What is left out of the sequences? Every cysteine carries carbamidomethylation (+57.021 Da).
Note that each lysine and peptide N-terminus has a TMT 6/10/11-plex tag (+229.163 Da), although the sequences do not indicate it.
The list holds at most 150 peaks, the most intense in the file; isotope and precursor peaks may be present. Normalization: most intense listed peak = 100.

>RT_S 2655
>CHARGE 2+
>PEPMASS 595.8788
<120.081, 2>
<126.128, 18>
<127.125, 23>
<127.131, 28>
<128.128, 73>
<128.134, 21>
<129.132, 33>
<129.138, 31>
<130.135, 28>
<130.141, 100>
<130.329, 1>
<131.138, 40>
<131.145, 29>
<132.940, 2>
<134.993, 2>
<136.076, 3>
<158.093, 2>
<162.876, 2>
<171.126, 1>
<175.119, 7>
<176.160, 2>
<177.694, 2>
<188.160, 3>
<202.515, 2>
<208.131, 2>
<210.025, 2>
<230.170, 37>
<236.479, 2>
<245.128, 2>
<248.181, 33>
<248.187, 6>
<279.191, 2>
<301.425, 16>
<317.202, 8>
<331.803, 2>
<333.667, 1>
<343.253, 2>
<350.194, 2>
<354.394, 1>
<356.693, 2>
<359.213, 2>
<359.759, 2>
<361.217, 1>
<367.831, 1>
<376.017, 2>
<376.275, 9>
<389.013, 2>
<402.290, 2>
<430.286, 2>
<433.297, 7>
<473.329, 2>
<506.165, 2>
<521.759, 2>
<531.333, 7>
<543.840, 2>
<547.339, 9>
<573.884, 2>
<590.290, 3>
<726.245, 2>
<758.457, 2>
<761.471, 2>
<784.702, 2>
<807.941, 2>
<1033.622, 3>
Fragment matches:
376.275,y1+ +K
433.297,y2+ +G
547.339,y3+ +N
761.471,y5+ +TI
317.202,b1+ +S
430.286,b2+ +L
531.333,b3+ +T
758.457,b5+ +IN
402.290,a2+
230.170,intact tag
126.128,tag reporter
127.125,tag reporter
127.131,tag reporter
128.128,tag reporter
128.134,tag reporter
129.132,tag reporter
129.138,tag reporter
130.135,tag reporter
130.141,tag reporter
131.138,tag reporter
131.145,tag reporter
Peptide call: SLTINGK
Reliability: 98%
Modified residues: only the fixed ones | Elemental formula: C47[13C]8H97N11[15N]2O15 | Theoretical neutral mass: 1189.7436 Da | Precursor error: -0.5 ppm | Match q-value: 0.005 | Source protein: Isoform B of DnaJ homolog subfamily B member 6 (Dnajb6, O54946-2) | Protein positions: 227-233 | Measured neutral mass: 1189.743 Da | Residues whose order the peaks leave open: none

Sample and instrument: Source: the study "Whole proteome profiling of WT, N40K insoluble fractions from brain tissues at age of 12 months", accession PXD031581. The sample is from Mus musculus. Hippocampus extracted with RIPA; insoluble pellet in 8 M urea/2% SDS, in-gel digestion, TMT labeling, basic pH RP-HPLC into 80 fractions, 2.5 h C18 nanoLC gradient, Q Exactive HF data-dependent MS/MS. Recorded for this sample: run type: fraction series; material: hippocampus; time: 12 months of age; extract: RIPA-insoluble fraction (8 M urea, 2% SDS); tmt mix: wild type and N40K transgenic; fraction: 25. The sample was digested using trypsin. The spectra come from Q Exactive HF, and fragmentation was by HCD.